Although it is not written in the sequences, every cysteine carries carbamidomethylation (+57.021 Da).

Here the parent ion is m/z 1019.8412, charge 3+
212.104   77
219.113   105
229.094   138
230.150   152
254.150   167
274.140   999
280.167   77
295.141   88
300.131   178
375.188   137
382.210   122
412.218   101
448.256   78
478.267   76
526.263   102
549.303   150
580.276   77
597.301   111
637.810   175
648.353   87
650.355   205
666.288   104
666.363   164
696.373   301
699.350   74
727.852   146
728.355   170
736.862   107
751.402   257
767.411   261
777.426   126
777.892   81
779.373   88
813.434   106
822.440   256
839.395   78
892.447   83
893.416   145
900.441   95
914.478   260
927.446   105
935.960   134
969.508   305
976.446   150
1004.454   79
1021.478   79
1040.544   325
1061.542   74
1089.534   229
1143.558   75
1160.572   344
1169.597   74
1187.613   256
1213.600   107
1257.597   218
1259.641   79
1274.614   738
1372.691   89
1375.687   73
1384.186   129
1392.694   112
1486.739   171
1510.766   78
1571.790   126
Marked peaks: int NP at 212.104, int AF at 219.113, int NN at 229.094, int TK at 230.150, b3 at 254.150, y3 at 274.140, int NNA at 300.131, y4 at 375.188, b4 at 382.210, int NPTV at 412.218, int FATK at 448.256, int TKFT at 478.267, int PTVNN at 526.263, int PTVNNA at 597.301, b12++ at 637.810, y6 at 650.355, b14-H2O++ at 727.852, b14-NH3++ at 728.355, b14++ at 736.862, y7 at 751.402, y8 at 822.440, b8 at 839.395, b17++ at 900.441, b18-NH3++ at 927.446, b18++ at 935.960, y9 at 969.508, b9 at 976.446, y10 at 1040.544, a10 at 1061.542, b10 at 1089.534, b11 at 1160.572, y11-H2O at 1169.597, y11 at 1187.613, b12-NH3 at 1257.597, b24-H2O++ at 1259.641, b12 at 1274.614, y13 at 1372.691, b26-NH3++ at 1384.186, b26++ at 1392.694, y14 at 1486.739, b15 at 1571.790
Candidate: GPVQNLDDHLANPTVNNAFAFATKFTPSA
ID confidence: 0.99
PTMs: none
Formula: C137H205N37O43
Calculated mass: 3056.4992 Da
Precursor error: +0.8 ppm
Share of listed intensity explained: 74%
Cleavages seen: 19 of 28
Residues whose order the peaks leave open: G1-V3, N5-D8, P13-T14, K24-F25, P27-A29

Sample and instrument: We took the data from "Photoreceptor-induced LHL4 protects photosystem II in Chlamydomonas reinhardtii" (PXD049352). The sample was sourced from Chlamydomonas reinhardtii. Proteins were cut into peptides with trypsin. Spectra were acquired on Orbitrap Exploris 480.